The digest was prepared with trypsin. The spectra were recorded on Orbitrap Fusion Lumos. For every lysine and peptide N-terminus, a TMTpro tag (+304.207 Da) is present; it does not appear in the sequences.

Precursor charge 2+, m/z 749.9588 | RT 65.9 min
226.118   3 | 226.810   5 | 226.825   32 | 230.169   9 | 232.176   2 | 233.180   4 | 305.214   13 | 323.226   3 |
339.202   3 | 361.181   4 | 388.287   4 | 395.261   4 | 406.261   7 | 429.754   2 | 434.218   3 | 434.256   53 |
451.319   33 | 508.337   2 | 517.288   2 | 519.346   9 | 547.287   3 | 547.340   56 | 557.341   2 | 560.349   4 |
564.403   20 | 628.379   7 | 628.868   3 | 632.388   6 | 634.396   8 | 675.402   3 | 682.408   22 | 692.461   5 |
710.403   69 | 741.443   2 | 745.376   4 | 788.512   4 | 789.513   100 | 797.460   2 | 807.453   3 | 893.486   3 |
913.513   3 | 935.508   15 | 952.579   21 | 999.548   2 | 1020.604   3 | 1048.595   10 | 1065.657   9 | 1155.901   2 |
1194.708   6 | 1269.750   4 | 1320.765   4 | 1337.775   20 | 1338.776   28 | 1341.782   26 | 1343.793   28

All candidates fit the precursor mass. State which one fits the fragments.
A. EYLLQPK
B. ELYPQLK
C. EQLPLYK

Answer: B

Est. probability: 0.99
Explained peaks: PQ internal at 226.118; whole tag at 305.214; PQL internal at 339.202; y4++ at 395.261; a1 at 406.261; b1 at 434.256; y1 at 451.319; a2 at 519.346; b2 at 547.340; y2 at 564.403; a3 at 682.408; y3 at 692.461; b3 at 710.403; parent-NH3++ at 741.443; y4 at 789.513; b4 at 807.453; b5 at 935.508; y5 at 952.579; a6 at 1020.604; b6 at 1048.595; y6 at 1065.657